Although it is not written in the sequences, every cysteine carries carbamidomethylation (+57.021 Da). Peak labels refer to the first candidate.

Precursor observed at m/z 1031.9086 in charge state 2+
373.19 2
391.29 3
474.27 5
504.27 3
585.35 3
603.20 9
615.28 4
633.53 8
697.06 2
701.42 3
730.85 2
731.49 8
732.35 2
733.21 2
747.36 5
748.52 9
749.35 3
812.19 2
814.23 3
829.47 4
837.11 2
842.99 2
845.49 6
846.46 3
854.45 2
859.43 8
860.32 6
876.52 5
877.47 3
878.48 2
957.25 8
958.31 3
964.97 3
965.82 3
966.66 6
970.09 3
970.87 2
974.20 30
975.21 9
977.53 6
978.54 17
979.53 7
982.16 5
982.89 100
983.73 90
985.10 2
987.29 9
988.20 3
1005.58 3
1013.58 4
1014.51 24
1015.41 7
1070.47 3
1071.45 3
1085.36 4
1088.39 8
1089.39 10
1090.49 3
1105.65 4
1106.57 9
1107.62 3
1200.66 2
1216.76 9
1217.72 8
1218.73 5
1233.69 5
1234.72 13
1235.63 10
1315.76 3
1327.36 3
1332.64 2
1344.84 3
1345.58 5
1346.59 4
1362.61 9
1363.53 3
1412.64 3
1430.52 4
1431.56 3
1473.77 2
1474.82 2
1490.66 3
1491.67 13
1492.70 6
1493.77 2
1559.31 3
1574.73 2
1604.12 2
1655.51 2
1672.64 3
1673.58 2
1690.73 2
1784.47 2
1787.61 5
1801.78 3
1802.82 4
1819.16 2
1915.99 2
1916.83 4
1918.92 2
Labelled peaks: [(391.29, "y3 +Q(deam)DK"), (504.27, "y4 +L"), (633.53, "y5 +E"), (748.52, "y6 +D"), (978.54, "y8 +TE"), (1106.57, "y9 +Q"), (1234.72, "y10 +Q"), (1362.61, "y11 +Q"), (1491.67, "y12 +E"), (701.42, "b5"), (829.47, "b6 +Q"), (1085.36, "b8 +QQ"), (1315.76, "b10 +TE"), (1430.52, "b11 +D"), (1672.64, "b13 +EL"), (1801.78, "b14 +Q(deam)"), (1916.83, "b15 +D"), (373.19, "y3-H2O"), (1089.39, "y9-NH3"), (1216.76, "y10-H2O"), (1345.58, "y11-NH3"), (1473.77, "y12-H2O"), (474.27, "b4-H3PO4"), (603.20, "b5-H3PO4"), (812.19, "b6-NH3"), (987.29, "b8-H3PO4"), (1332.64, "b11-H3PO4"), (1412.64, "b11-H2O"), (1574.73, "b13-H3PO4"), (731.49, "b6-H3PO4 or y6-NH3"), (982.89, "p-H3PO4²⁺"), (749.35, "y6 M+1"), (979.53, "y8 M+1"), (988.20, "b8-H3PO4 M+1"), (1090.49, "y9-NH3 M+1"), (1107.62, "y9 M+1"), (1217.72, "y10-H2O M+1"), (1235.63, "y10 M+1"), (1346.59, "y11-NH3 M+1"), (1363.53, "y11 M+1"), (1431.56, "b11 M+1"), (1492.70, "y12 M+1"), (1673.58, "b13 M+1"), (1802.82, "b14 M+1")]
Call: FQS(ph)EEQQQTEDELQ(deam)DK - 99%
Precursor mass error: -1.2 ppm
Share of listed intensity explained: 50%
Backbone bonds with an ion: 11 of 15
Precursor neutral mass: 2061.803 Da
Stretches of unproven order: F1-E4, T9-E10

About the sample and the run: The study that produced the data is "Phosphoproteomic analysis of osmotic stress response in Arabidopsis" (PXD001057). The sample was obtained from Arabidopsis thaliana. Recorded for this sample: strain: Columbia-0; genotype: wild type; time: 10 d growth, 5 min treatment; medium: modified Murashige and Skoog liquid medium with 1% sucrose; extract: soluble fraction, phosphopeptides enriched by TiO2; fraction: SCX fraction 4. Spectra were acquired on LTQ Orbitrap. Fragments were measured at unit resolution, so match them within 0.5 m/z.